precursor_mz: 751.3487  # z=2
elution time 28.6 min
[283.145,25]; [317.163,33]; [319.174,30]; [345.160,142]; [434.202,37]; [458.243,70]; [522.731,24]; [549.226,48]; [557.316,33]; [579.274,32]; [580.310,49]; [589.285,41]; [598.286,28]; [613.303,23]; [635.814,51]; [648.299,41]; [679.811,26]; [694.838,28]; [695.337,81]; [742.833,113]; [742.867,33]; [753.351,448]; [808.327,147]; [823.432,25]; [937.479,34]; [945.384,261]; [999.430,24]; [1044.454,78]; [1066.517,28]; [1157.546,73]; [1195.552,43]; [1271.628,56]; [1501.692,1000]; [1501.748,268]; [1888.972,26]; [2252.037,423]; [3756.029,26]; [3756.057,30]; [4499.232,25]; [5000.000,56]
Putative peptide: C(cam)AILVHC(cam)VDDSGR
Certainty: 0.99
Modified residues: carbamidomethylation on C1 and carbamidomethylation on C7
Chemical formula: C60H100N20O21S2
Monoisotopic mass: 1500.6813 Da
Intensity explained: 55%
Order not shown by the fragments: C1-A2, S11-R13
Peak identities:
[283.145,25] "n/a"; [317.163,33] "a3"; [319.174,30] "y3"; [345.160,142] "b3"; [434.202,37] "y4"; [458.243,70] "b4"; [522.731,24] "y9^2"; [549.226,48] "y5"; [557.316,33] "b5"; [579.274,32] "y10^2"; [580.310,49] "n/a"; [589.285,41] "n/a"; [598.286,28] "n/a"; [613.303,23] "n/a"; [635.814,51] "y11^2"; [648.299,41] "y6"; [679.811,26] "n/a"; [694.838,28] "n/a"; [695.337,81] "n/a"; [742.833,113] "parent-NH3^2"; [742.867,33] "n/a"; [753.351,448] "n/a"; [808.327,147] "y7"; [823.432,25] "n/a"; [937.479,34] "n/a"; [945.384,261] "y8"; [999.430,24] "n/a"; [1044.454,78] "y9"; [1066.517,28] "n/a"; [1157.546,73] "y10"; [1195.552,43] "n/a"; [1271.628,56] "n/a"; [1501.692,1000] "parent"; [1501.748,268] "n/a"; [1888.972,26] "n/a"; [2252.037,423] "n/a"; [3756.029,26] "n/a"; [3756.057,30] "n/a"; [4499.232,25] "n/a"; [5000.000,56] "n/a"

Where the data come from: The sample was obtained from Adineta vaga. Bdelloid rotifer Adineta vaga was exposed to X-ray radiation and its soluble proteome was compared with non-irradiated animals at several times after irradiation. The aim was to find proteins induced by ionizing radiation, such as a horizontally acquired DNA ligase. Conditions of this sample: material: whole animal soluble protein extract. For digestion, trypsin was used. Which instrument? timsTOF Pro.